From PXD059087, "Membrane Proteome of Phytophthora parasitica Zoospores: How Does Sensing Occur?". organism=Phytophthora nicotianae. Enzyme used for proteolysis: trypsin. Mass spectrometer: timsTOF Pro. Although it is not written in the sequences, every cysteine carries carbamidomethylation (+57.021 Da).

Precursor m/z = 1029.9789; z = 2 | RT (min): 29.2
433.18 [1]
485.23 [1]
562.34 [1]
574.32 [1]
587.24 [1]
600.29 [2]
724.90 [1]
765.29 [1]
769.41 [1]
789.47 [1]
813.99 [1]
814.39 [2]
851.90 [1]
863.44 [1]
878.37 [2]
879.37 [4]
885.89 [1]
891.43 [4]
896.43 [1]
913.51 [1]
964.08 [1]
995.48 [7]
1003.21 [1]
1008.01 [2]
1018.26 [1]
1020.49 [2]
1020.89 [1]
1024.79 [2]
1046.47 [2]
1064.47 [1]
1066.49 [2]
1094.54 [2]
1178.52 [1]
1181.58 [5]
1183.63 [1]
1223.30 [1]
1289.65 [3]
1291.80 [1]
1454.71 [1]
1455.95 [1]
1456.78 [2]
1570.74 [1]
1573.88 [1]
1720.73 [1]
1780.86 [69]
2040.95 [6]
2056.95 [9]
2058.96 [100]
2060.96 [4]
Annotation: 995.48: y9 | 1094.54: y10 +V | 1181.58: y11 +S | 1454.71: y13 +CI | 1780.86: y17 | 433.18: b4 | 765.29: b7 +TAC | 878.37: b8 +I | 1064.47: b10 +SV | 1178.52: b11 +N | 863.44: y8-H2O | 587.24: b6-H2O | 1046.47: b10-H2O | 2058.96: prec
Candidate: N(+0.98)YPGTACISVNNYGDVVSK (confidence 85%)
Molecular formula: C88H135N23O32S
Explained intensity: 75%
Bond coverage: 8 of 18
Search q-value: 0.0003
Protein match: Tenascin-X (AM587_10013339, W2J8M9)
Residues the ladder does not order: N1-Y2, P3-G4, T5-A6, N12-K19